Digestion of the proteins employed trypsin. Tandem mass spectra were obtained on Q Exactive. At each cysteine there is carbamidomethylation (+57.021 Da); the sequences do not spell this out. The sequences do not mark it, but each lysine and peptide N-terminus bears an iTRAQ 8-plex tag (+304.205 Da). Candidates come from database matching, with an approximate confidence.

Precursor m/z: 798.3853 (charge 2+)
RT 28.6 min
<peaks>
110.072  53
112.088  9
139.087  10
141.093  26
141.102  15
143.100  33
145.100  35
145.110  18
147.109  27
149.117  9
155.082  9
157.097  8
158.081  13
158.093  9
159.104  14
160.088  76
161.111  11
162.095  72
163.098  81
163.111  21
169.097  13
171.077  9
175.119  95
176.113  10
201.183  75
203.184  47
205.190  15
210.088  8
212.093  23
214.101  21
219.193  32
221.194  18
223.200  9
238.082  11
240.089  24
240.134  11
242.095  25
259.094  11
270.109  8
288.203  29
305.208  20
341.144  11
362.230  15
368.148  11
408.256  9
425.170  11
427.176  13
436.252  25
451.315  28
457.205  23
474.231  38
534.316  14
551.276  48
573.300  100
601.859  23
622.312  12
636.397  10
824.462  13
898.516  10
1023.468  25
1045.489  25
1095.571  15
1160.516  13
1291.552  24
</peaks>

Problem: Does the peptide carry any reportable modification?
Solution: No, nothing to report.

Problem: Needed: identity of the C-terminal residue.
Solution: That is arginine (R).

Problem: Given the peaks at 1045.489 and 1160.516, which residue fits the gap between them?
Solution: Gap: 115.027 | Match: aspartate (D) | Residue mass: 115.027

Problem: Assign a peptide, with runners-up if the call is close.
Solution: MDATANDVPSDR (almost certain)

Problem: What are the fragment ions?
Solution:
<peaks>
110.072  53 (?)
112.088  9 (imm(R-17))
139.087  10 (?)
141.093  26 (?)
141.102  15 (?)
143.100  33 (?)
145.100  35 (?)
145.110  18 (?)
147.109  27 (?)
149.117  9 (?)
155.082  9 (?)
157.097  8 (?)
158.081  13 (?)
158.093  9 (y1-17)
159.104  14 (?)
160.088  76 (?)
161.111  11 (?)
162.095  72 (?)
163.098  81 (?)
163.111  21 (?)
169.097  13 (?)
171.077  9 (?)
175.119  95 (y1)
176.113  10 (?)
201.183  75 (?)
203.184  47 (?)
205.190  15 (?)
210.088  8 (?)
212.093  23 (?)
214.101  21 (?)
219.193  32 (?)
221.194  18 (?)
223.200  9 (?)
238.082  11 (?)
240.089  24 (?)
240.134  11 (?)
242.095  25 (?)
259.094  11 (?)
270.109  8 (?)
288.203  29 (?)
305.208  20 (?)
341.144  11 (?)
362.230  15 (?)
368.148  11 (?)
408.256  9 (a1)
425.170  11 (?)
427.176  13 (?)
436.252  25 (b1)
451.315  28 (?)
457.205  23 (y4-17)
474.231  38 (y4)
534.316  14 (?)
551.276  48 (b2)
573.300  100 (y5)
601.859  23 (?)
622.312  12 (b3)
636.397  10 (?)
824.462  13 (?)
898.516  10 (?)
1023.468  25 (b7)
1045.489  25 (y10)
1095.571  15 (?)
1160.516  13 (y11)
1291.552  24 (?)
</peaks>

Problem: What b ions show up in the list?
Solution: b1, b2, b3 and b7.